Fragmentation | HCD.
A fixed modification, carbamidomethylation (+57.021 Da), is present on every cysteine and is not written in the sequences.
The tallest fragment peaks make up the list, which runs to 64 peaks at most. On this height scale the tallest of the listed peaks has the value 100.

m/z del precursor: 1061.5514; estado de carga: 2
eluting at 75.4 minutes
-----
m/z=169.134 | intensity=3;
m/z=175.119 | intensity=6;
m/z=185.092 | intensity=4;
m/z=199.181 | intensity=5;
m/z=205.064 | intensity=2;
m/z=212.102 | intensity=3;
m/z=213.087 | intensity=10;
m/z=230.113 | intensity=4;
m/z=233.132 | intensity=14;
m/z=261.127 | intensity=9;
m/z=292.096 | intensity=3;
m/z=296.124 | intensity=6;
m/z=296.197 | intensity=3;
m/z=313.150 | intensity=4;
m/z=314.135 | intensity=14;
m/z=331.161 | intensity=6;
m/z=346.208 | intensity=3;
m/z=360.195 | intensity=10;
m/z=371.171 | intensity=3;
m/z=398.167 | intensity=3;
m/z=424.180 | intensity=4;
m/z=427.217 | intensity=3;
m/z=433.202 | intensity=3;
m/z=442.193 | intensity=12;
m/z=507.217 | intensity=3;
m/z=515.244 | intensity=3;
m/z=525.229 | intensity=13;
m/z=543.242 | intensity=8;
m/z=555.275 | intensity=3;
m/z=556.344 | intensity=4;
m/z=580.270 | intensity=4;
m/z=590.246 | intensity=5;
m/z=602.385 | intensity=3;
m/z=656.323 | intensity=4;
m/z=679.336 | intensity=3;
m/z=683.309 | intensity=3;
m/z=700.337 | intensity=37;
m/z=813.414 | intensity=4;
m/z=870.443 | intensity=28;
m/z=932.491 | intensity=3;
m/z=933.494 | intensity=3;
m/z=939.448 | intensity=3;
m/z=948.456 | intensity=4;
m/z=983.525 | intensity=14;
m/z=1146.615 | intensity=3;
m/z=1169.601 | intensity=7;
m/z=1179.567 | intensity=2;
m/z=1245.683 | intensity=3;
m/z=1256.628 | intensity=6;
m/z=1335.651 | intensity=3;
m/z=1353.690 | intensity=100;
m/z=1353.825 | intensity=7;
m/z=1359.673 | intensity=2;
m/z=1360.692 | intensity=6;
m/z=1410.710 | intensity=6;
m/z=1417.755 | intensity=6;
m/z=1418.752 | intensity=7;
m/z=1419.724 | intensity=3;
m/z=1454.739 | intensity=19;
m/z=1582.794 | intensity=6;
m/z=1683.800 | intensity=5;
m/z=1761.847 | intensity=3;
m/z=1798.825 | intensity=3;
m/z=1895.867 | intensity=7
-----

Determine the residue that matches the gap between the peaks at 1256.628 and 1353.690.
That is a gap of 97.062, so it matches proline (P) (residue mass 97.053).

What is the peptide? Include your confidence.
LLPDTQTPSWLGLPNNAER
Chance of being right: 99%
Lower-ranked matches: none found

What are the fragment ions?
| m/z | ion |
|---|---|
| 175.119 | y_1 |
| 700.337 | y_6 |
| 813.414 | y_7 |
| 870.443 | y_8 |
| 983.525 | y_9 |
| 1169.601 | y_10 |
| 1256.628 | y_11 |
| 1353.690 | y_12 |
| 1454.739 | y_13 |
| 1582.794 | y_14 |
| 948.456 | y_17^2 |
| 683.309 | y_6-NH3 |
| 939.448 | y_17-H2O^2 |
| 199.181 | a_2 |
| 185.092 | int. PS |
| 212.102 | int. PN |
| 213.087 | int. PD |
| 230.113 | int. TQ |
| 296.124 | int. PDT-H2O |
| 313.150 | int. TQT-H2O |
| 314.135 | int. PDT |
| 331.161 | int. TQT |
| 371.171 | int. PSW |
| 427.217 | int. LPDT |
| 442.193 | int. PDTQ |
| 543.242 | int. PDTQT |